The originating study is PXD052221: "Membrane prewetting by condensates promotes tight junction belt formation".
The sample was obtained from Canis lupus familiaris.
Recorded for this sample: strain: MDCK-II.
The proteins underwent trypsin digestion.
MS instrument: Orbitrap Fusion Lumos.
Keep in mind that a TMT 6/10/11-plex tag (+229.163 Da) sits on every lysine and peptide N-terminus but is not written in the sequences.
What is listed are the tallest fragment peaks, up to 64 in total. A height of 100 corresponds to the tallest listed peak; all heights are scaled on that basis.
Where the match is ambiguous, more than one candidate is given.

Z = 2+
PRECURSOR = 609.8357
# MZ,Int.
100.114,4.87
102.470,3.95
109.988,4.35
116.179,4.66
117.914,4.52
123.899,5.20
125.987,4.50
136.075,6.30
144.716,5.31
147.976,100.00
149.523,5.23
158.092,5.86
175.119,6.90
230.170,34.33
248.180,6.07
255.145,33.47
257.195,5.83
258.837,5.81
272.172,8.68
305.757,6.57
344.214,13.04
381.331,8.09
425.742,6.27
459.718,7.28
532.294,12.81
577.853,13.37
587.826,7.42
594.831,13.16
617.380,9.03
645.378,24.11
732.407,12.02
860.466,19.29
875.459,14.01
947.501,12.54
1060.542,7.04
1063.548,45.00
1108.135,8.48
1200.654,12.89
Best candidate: NTSLSQSPR
Estimated probability: 0.99
PTMs: only the fixed ones; Theoretical neutral mass: 1217.6567 Da; Precursor error: +0.1 ppm; Explained intensity: 41%; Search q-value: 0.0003; Protein: WD repeat-containing protein 91 (WDR91, A0A8C0T0Q2); Observed mass: 1217.657 Da; Residues the ladder does not order: T2-S3
Marked peaks: 158.092: y1-NH3; 175.119: y1; 230.170: cleaved tag; 255.145: y2-NH3; 272.172: y2; 344.214: b1; 532.294: b3; 617.380: a4; 645.378: b4; 732.407: b5; 860.466: b6; 875.459: y8; 947.501: b7